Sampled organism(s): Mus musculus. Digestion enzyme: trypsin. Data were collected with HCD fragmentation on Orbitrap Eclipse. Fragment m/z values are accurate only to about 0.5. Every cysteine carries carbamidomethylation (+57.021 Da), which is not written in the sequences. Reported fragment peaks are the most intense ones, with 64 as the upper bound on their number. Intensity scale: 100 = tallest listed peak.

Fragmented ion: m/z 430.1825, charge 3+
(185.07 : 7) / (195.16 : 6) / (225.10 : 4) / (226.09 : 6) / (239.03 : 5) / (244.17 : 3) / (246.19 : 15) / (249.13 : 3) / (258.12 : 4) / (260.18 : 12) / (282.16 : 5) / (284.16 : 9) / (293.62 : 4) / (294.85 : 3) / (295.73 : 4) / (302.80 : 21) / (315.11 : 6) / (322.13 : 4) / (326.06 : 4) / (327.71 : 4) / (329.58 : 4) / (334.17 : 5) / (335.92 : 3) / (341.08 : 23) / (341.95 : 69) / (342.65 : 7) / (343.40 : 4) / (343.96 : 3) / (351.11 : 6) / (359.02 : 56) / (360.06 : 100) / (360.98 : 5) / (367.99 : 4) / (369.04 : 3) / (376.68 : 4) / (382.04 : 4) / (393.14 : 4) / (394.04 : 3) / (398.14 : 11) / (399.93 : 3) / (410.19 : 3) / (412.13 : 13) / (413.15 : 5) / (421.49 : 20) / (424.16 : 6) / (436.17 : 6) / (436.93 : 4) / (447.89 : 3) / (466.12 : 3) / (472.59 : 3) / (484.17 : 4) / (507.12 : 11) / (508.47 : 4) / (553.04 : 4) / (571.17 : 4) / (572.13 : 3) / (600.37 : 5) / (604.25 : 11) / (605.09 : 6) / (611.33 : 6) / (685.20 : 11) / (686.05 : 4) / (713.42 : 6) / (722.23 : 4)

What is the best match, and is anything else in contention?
{"GHSSDSNPATCR": "firm"}

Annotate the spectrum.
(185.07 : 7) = none / (195.16 : 6) = none / (225.10 : 4) = none / (226.09 : 6) = none / (239.03 : 5) = none / (244.17 : 3) = none / (246.19 : 15) = none / (249.13 : 3) = none / (258.12 : 4) = none / (260.18 : 12) = none / (282.16 : 5) = b3 / (284.16 : 9) = none / (293.62 : 4) = none / (294.85 : 3) = none / (295.73 : 4) = none / (302.80 : 21) = y5++ / (315.11 : 6) = none / (322.13 : 4) = none / (326.06 : 4) = none / (327.71 : 4) = none / (329.58 : 4) = none / (334.17 : 5) = none / (335.92 : 3) = none / (341.08 : 23) = a4 / (341.95 : 69) = none / (342.65 : 7) = none / (343.40 : 4) = none / (343.96 : 3) = none / (351.11 : 6) = none / (359.02 : 56) = none / (360.06 : 100) = y6++ / (360.98 : 5) = none / (367.99 : 4) = none / (369.04 : 3) = none / (376.68 : 4) = none / (382.04 : 4) = none / (393.14 : 4) = none / (394.04 : 3) = none / (398.14 : 11) = none / (399.93 : 3) = none / (410.19 : 3) = none / (412.13 : 13) = none / (413.15 : 5) = none / (421.49 : 20) = none / (424.16 : 6) = none / (436.17 : 6) = y3 / (436.93 : 4) = none / (447.89 : 3) = none / (466.12 : 3) = b5-H2O / (472.59 : 3) = none / (484.17 : 4) = b5 / (507.12 : 11) = y4 / (508.47 : 4) = none / (553.04 : 4) = none / (571.17 : 4) = b6 / (572.13 : 3) = none / (600.37 : 5) = none / (604.25 : 11) = y5 / (605.09 : 6) = none / (611.33 : 6) = none / (685.20 : 11) = b7 / (686.05 : 4) = b7 13C / (713.42 : 6) = none / (722.23 : 4) = none

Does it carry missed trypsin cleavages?
Missed sites: 0.

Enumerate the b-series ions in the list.
b3, b5, b6 and b7.

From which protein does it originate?
RRP12-like protein (Rrp12, Q6P5B0), residues 21 to 32.

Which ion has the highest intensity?
m/z 360.06: y6++, the last 6 residues (NPATCR), charge 2+.